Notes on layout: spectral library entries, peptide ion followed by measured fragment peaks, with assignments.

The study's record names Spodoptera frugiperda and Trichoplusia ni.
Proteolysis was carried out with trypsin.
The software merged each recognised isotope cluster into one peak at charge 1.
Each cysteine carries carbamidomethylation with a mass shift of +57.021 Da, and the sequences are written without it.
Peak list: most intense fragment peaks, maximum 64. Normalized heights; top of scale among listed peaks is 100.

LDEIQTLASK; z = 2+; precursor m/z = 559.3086
110.072	7	?
120.081	20	?
129.066	6	?
129.102	24	y1-H2O
130.086	12	y1-NH3
143.118	12	?
147.113	23	y1
155.082	21	?
157.097	32	?
157.134	9	?
175.119	17	?
183.113	34	?
185.092	29	?
187.144	9	?
197.129	26	?
199.181	31	?
201.123	54	a2
212.103	9	?
215.139	54	?
216.138	8	?
224.103	10	?
225.124	11	?
227.176	15	?
229.118	77	b2
230.116	11	?
232.140	100	?
234.145	33	y2
242.114	60	?
242.150	10	?
243.134	21	?
244.166	8	?
245.077	24	?
286.173	7	?
305.181	39	y3
325.187	9	int. IQT-H2O
326.169	7	?
327.203	25	?
343.197	9	int. IQT
347.167	32	?
353.181	10	?
358.161	42	b3
371.189	14	?
390.210	14	?
418.266	26	y4
425.239	8	?
436.218	9	?
454.227	9	?
460.253	15	?
503.294	15	?
519.315	32	y5
614.331	8	?
629.363	10	y6-H2O
630.349	49	y6-NH3
647.373	31	y6
660.367	22	?
742.383	11	?
760.402	13	?
761.411	71	?
790.394	11	?
873.478	13	?
874.485	14	?
889.488	32	?
931.521	26	?
1004.525	26	y9
Estimated probability: 99%